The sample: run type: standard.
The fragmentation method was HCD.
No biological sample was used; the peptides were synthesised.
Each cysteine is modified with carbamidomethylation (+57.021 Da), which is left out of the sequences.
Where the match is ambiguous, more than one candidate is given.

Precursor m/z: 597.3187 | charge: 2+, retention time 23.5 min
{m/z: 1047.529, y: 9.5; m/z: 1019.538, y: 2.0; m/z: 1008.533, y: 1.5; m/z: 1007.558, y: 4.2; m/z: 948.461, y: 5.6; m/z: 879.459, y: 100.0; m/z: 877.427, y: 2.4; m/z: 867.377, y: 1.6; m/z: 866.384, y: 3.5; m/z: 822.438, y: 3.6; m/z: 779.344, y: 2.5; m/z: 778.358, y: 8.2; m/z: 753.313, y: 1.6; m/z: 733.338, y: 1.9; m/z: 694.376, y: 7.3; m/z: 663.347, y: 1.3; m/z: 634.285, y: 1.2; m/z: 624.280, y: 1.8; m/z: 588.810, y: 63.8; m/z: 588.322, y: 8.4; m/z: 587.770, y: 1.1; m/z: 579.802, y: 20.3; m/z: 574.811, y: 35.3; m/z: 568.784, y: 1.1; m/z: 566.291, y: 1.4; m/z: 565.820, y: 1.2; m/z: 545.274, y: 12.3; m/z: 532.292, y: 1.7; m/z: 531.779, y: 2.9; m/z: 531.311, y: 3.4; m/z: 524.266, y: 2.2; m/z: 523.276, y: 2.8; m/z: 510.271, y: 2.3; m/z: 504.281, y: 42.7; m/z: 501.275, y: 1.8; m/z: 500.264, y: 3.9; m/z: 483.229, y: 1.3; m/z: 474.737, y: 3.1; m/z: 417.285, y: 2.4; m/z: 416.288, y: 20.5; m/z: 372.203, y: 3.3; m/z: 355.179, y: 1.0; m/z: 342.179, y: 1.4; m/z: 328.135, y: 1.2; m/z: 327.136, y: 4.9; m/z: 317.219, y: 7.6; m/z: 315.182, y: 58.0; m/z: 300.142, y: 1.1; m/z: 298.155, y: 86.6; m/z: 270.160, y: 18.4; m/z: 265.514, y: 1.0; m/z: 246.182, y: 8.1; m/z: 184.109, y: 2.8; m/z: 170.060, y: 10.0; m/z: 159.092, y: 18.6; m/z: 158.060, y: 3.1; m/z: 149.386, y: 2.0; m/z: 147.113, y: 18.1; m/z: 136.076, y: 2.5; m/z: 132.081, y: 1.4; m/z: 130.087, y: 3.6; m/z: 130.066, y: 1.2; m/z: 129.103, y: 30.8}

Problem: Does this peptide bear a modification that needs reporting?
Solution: None to report.

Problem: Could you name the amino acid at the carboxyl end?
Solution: Lysine (K).

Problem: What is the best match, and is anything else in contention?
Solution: WKGQYDVAVK [99%]

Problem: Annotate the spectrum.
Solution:
mz,ion
129.103,y1-18
130.087,y1-17
136.076,Imm-Y
147.113,y1
159.092,Imm-W
246.182,y2
298.155,b2-17
315.182,b2
317.219,y3
355.179,b3-17
372.203,b3
416.288,y4
474.737,b8^2+
500.264,b4
504.281,y9^2+
524.266,b9^2+
531.311,y5
588.810,precursor-17^2+
694.376,y6
778.358,b6
822.438,y7
877.427,b7
879.459,y8
948.461,b8
1007.558,y9
1019.538,a9
1047.529,b9

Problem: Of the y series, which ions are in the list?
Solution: y1, y2, y3, y4, y5, y6, y7, y8 and y9.